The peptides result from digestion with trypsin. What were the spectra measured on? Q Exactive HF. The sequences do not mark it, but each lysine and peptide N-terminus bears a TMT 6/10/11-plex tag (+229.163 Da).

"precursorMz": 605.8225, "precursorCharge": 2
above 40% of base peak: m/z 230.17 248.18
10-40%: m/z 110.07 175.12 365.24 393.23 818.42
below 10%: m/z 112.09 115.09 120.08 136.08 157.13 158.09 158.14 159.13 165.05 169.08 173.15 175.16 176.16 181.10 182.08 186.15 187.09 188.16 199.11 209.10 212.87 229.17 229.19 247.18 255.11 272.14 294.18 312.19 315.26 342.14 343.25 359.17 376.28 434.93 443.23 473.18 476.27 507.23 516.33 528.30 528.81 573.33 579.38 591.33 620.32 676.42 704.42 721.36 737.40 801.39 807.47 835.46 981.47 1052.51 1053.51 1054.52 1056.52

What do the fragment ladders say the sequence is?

The precursor sits at m/z 605.8225 with charge 2+, so the neutral mass is 1209.630 Da.

y ions: C-terminus first, starting mass water plus a proton (19.018):
y1 175.12: +156.10 = R
y ion 507.23: +332.11 = a gap, not read here
y ion 620.32: +113.09 = L/I
y ion 721.36: +101.04 = T
y ion 818.42: +97.06 = P
Remainder from the last y ion to MH+: 392.22 = Y with the terminal +229.16

b series from the N-terminal end, starting value H+ (1.007):
b1 393.23: +392.22 = Y with the terminal +229.16
b3 591.33: +198.10 = possibly P + T (order not shown)
b4 704.42: +113.09 = L/I
b5 835.46: +131.04 = M
(MH+ - H2O) less the final b ion: 357.17 = a gap, not read here

Across the two ladders, b 835.46 to the complement of y 175.12: 201.06 = possibly N + S (order not shown)

Sequence with mass gaps: YPTLM<201.06>R. L = Leu or Ile.

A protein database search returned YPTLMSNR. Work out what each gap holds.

The gap of 201.06 is SN, calculated 201.075.
Peptide mass: 1209.638 Da (calculated).

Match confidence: 0.99
Fragment annotation: 230.17 whole tag, 818.42 y7, 393.23 b1, 365.24 a1, 175.12 y1, 136.08 Y immonium, 704.42 b4, 158.09 y1-NH3, 591.33 b3, 312.19 internal-PTL, 801.39 y7-NH3, 835.46 b5, 294.18 internal-PTL-H2O, 112.09 R-NH3 immonium, 573.33 b3-H2O, 272.14 y2-NH3, 620.32 y5, 507.23 y4, 676.42 a4, 721.36 y6, 359.17 y3-NH3, 443.23 internal-PTLM, 807.47 a5